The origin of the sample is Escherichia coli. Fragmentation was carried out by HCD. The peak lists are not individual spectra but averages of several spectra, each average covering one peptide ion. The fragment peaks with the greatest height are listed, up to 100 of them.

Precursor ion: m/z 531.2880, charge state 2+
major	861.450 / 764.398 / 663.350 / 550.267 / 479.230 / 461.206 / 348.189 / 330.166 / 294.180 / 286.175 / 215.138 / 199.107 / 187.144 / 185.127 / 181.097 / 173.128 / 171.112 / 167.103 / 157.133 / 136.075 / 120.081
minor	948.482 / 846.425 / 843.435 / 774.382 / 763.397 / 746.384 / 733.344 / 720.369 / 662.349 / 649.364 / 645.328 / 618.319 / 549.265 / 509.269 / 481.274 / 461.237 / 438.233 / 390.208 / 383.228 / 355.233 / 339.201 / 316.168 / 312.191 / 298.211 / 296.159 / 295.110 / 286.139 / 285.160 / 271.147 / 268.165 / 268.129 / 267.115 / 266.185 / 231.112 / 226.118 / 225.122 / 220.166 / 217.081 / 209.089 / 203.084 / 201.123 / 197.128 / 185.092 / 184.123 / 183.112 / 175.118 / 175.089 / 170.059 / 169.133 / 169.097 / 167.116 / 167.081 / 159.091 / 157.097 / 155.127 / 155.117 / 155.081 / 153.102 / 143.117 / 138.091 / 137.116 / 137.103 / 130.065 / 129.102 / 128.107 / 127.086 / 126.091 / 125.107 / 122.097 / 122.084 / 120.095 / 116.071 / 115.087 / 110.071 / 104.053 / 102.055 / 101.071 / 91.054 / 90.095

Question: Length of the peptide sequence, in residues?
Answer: Its length is 9 residues.

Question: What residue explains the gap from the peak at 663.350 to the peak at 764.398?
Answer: The distance between the peaks is 101.048, which fits the residue mass of threonine (T), 101.048.

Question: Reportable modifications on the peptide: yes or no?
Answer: Yes, record a heavy SILAC label on R9.

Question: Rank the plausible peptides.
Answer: LSPTLAMYR(+10) - high

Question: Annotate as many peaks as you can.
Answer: 764.398 y6, 663.350 y5, 185.127 y1, 550.267 y4, 171.112 PT-CO internal, 181.097 PT-H2O internal, 187.144 TL-CO internal, 173.128 a2, 861.450 y7, 199.107 PT internal, 136.075 Y immonium, 479.230 y3, 286.175 TLA internal, 215.138 TL internal, 348.189 y2, 294.180 PTL-H2O internal, 267.115 MY-CO internal, 201.123 b2, 383.228 PTLA internal, 104.053 M immonium, 312.191 PTL internal, 157.097 SP-CO internal, 197.128 TL-H2O internal, 746.384 y6-H2O, 295.110 MY internal, 185.092 SP internal, 948.482 y8, 183.112 b2-H2O, 203.084 AM internal, 167.116 y1-H2O, 843.435 y7-H2O, 268.129 SPT-H2O internal, 316.168 LAM internal, 167.081 SP-H2O internal, 268.165 TLA-H2O internal, 175.089 AM-CO internal, 286.139 SPT internal

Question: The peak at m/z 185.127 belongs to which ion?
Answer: The peak at m/z 185.127 is assigned to y1, which represents the last residue (R), charge 1+.